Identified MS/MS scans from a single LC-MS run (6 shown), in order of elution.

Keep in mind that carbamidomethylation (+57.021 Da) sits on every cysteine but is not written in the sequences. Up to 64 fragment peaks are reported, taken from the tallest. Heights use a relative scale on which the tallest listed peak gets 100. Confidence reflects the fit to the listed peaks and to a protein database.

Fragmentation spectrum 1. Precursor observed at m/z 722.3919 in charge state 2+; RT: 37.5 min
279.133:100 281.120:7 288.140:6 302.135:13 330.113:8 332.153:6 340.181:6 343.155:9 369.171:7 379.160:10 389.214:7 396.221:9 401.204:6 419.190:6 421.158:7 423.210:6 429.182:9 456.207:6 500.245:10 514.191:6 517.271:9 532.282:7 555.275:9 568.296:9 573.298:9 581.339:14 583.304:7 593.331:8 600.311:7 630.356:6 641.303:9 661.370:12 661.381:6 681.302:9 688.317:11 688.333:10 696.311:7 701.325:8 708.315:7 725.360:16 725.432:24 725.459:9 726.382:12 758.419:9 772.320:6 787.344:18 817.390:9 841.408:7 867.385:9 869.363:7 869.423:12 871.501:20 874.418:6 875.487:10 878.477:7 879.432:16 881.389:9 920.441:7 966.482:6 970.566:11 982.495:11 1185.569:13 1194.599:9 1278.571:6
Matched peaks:
302.135 → b(3)
389.214 → y(3)
456.207 → b(5)-H2O
500.245 → y(4)-NH3
517.271 → y(4)
555.275 → b(6)-H2O
630.356 → y(5)
758.419 → y(6)
871.501 → y(7)
970.566 → y(8)
Likeliest peptide: SVDATVLQLQNQK
ID confidence: 99%
Mods: none
Molecular formula: C61H106N18O22
Calculated mass: 1442.7729 Da
Share of listed intensity explained: 15%
Cleavages seen: 7 of 12
Precursor neutral mass: 1442.769 Da
Order not fixed by the main ion series: S1-D3, A4-T5, N11-K13

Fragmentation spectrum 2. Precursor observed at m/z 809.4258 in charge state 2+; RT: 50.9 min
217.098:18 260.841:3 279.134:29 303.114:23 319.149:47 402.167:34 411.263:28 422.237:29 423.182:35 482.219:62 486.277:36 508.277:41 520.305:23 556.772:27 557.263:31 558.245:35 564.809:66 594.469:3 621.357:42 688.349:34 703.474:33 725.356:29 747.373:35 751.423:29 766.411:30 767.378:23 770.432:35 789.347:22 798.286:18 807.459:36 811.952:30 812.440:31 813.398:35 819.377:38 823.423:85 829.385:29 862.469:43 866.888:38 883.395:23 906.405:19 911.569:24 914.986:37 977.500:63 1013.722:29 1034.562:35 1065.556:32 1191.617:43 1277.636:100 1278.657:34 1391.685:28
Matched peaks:
422.237 → y(4)
766.411 → y(8)
823.423 → y(9)
1065.556 → y(11)
1277.636 → y(13)
1391.685 → y(14)
Likeliest peptide: LLNPDLEGSGSLFAGK
ID confidence: 90%
Mods: none
Molecular formula: C72H116N18O24
Calculated mass: 1616.8410 Da
Share of listed intensity explained: 18%
Cleavages seen: 6 of 15
Precursor neutral mass: 1616.837 Da
Order not fixed by the main ion series: P4-D5, L6-E7, S9-L12, F13-K16

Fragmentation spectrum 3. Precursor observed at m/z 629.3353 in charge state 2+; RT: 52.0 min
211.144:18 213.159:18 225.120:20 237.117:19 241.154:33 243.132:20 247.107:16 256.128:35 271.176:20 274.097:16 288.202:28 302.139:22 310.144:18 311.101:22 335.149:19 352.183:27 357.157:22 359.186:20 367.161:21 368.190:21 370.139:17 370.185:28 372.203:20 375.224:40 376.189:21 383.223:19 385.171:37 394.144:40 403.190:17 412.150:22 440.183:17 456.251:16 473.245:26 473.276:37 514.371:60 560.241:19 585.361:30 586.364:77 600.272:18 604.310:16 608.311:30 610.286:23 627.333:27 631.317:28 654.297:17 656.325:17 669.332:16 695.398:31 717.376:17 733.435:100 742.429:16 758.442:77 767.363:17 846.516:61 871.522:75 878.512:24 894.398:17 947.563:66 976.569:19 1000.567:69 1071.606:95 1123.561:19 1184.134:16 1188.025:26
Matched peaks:
247.107 → b(2)-CH4SO
271.176 → y(2)-NH3
288.202 → y(2)
311.101 → b(2)
394.144 → b(3)-H2O
412.150 → b(3)
456.251 → y(4)-NH3
473.276 → y(4)
586.364 → y(5)
654.297 → b(5)-H2O
733.435 → y(6)
767.363 → b(6)-H2O
846.516 → y(7)
947.563 → y(8)
Likeliest peptide: M(ox)YTIFIGQLR
ID confidence: 99%
Mods: oxidation on M1
Molecular formula: C58H92N14O15S
Calculated mass: 1256.6587 Da
Share of listed intensity explained: 28%
Cleavages seen: 6 of 9
Protein match: Protein EXPORTIN 1A (XPO1, Q9SMV6)
Precursor neutral mass: 1256.656 Da
Order not fixed by the main ion series: M1-Y2, G7-Q8, L9-R10

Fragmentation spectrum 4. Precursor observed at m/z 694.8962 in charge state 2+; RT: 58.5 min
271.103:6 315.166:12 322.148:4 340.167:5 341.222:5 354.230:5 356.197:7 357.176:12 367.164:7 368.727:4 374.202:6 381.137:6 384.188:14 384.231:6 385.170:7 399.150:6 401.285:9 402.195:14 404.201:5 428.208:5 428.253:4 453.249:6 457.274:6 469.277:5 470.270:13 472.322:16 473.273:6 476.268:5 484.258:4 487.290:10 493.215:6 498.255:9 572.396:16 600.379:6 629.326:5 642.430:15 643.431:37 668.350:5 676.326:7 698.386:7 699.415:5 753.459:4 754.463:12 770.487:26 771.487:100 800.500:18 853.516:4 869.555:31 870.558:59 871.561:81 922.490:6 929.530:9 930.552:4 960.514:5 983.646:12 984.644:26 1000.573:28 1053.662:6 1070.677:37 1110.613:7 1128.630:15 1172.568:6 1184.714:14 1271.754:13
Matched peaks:
470.270 → y(4)-NH3
487.290 → y(4)
600.379 → y(5)
676.326 → b(6)
800.500 → y(7)
929.530 → y(8)
1000.573 → y(9)
1110.613 → y(10)-H2O
1128.630 → y(10)
Likeliest peptide: FLQAESLLQLAR
ID confidence: 90%
Mods: none
Molecular formula: C63H105N17O18
Calculated mass: 1387.7823 Da
Share of listed intensity explained: 13%
Cleavages seen: 7 of 11
Precursor neutral mass: 1387.778 Da
Order not fixed by the main ion series: F1-L2, Q9-R12

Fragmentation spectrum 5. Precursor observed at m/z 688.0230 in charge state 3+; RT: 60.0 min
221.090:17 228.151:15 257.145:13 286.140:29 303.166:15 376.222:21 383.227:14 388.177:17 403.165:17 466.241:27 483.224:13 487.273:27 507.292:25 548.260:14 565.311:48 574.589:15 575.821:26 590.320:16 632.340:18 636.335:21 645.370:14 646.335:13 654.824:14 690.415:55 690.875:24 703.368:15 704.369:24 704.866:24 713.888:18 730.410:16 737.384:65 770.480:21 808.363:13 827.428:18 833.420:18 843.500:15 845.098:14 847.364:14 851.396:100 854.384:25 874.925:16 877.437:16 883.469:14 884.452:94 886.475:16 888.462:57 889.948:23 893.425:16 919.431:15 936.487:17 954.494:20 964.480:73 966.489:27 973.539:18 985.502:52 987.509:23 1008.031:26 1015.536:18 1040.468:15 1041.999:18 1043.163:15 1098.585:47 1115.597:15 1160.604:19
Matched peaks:
286.140 → int DGL
376.222 → y(3)-NH3
466.241 → b(4)
507.292 → y(4)
565.311 → b(5)
636.335 → y(5)
654.824 → b(12)-NH3++
704.866 → b(13)-H2O++
737.384 → y(6)
851.396 → b(8)
884.452 → y(7)
936.487 → a(9)
954.494 → y(17)-NH3++
964.480 → b(9)
985.502 → y(8)
1098.585 → y(9)
1160.604 → b(11)-H2O
Likeliest peptide: HSQLVNDGLLTFTENFVK
ID confidence: 99%
Mods: none
Molecular formula: C93H144N24O29
Calculated mass: 2061.0531 Da
Share of listed intensity explained: 44%
Cleavages seen: 9 of 17
Precursor neutral mass: 2061.047 Da
Order not fixed by the main ion series: H1-L4, N6-G8, N15-K18

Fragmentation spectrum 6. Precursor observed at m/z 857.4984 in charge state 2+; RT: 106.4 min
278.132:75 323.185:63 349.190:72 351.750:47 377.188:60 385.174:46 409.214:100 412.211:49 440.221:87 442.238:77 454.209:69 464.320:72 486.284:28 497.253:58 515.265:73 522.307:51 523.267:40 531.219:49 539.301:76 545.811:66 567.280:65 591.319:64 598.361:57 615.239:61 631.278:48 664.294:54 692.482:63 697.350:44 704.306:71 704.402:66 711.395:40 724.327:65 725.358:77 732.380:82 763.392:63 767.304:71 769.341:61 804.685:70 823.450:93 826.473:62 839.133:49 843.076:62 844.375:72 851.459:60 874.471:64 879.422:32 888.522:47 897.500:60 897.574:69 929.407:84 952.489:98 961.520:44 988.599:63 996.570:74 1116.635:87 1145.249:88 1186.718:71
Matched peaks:
591.319 → y(5)
598.361 → b(5)
704.402 → y(6)
888.522 → y(8)
897.500 → b(8)
1116.635 → y(10)
Likeliest peptide: (pyro)-QLLFLEVAILPFATR
ID confidence: 90%
Mods: cyclisation to pyroglutamate on the N-terminus
Molecular formula: C84H132N18O20
Calculated mass: 1712.9865 Da
Share of listed intensity explained: 10%
Cleavages seen: 5 of 14
Protein match: Sister-chromatid cohesion protein 3 (SCC3, O82265)
Precursor neutral mass: 1712.982 Da
Order not fixed by the main ion series: Q1-L5, E6-V7, P11-R15

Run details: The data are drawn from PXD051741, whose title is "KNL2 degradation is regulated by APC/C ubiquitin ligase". The sample comes from Arabidopsis thaliana. Recorded for this sample: extract: IgG bead affinity purification, in-gel tryptic digest. The protease used was trypsin. Measured on maXis.